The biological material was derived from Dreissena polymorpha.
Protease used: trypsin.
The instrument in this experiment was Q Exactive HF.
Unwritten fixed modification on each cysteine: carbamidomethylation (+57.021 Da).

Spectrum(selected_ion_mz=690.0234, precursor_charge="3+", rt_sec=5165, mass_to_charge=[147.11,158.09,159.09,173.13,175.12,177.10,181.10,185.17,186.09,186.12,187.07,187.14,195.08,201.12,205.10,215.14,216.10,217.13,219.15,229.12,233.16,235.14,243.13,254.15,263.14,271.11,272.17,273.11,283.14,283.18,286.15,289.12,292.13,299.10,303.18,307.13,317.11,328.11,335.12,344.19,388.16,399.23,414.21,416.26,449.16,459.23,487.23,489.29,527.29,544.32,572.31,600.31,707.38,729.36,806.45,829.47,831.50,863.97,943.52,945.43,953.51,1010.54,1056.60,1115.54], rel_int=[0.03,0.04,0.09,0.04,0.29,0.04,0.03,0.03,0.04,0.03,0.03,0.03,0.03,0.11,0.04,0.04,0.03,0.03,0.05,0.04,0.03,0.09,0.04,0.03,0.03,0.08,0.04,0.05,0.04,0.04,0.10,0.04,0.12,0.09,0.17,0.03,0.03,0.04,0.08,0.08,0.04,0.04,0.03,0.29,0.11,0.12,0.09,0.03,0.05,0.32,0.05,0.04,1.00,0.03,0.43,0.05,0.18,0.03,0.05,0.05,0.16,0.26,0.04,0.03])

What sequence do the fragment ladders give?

Precursor neutral mass is 2067.048 Da (m/z 690.0234, charge state 3+).

The y ions, taken from the C-terminus, build up from water plus a proton (19.018):
y1 175.12: +156.10 = R
y2 303.18: +128.06 = Q
y3 416.26: +113.08 = L/I
y4 544.32: +128.06 = Q
y5 707.38: +163.06 = Y
y6 806.45: +99.07 = V
y7 953.51: +147.06 = F
y8 1010.54: +57.03 = G
The last y ion falls 1057.52 short of MH+, which corresponds to residues left unassigned

Here is the b series, read from the N-terminus and starting from a proton (1.007):
b ion 487.23: +486.22 = residues left unassigned
b ion 600.31: +113.08 = L/I
b ion 729.36: +129.05 = E
b ion 945.43: +216.07 = a gap consistent with D + T, or E + S
b ion 1115.54: +170.11 = a gap consistent with A + V, or G + L/I

Joining the ladders at b 945.43 and y 1010.54: 113.09 = L/I

What the steps support is [486.22]LE[216.07]LGFVYQLQR; they leave the rest open. Read L as L or I.

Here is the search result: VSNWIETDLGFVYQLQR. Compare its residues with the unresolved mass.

486.22 Da is VSNW, whose residues add up to 486.223.
216.07 Da is TD, whose residues add up to 216.075.
The whole peptide comes to 2067.043 Da, against 2067.048 measured.

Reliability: near certain
Labelled peaks: 175.12 is y1, 303.18 is y2, 416.26 is y3, 544.32 is y4, 707.38 is y5, 806.45 is y6, 953.51 is y7, 1010.54 is y8, 487.23 is b4, 600.31 is b5, 729.36 is b6, 945.43 is b8, 1115.54 is b10, 158.09 is y1-NH3, 286.15 is y2-NH3, 399.23 is y3-NH3, 527.29 is y4-NH3, 283.14 is b3-H2O, 177.10 is internal-GF-CO, 201.12 is internal-DL-CO, 205.10 is internal-GF, 215.14 is internal-IE-CO, 229.12 is internal-DL, 235.14 is internal-VY-CO, 243.13 is internal-IE, 263.14 is internal-VY, 292.13 is internal-YQ, 388.16 is internal-SNW, 414.21 is internal-NWI, 159.09 is immonium W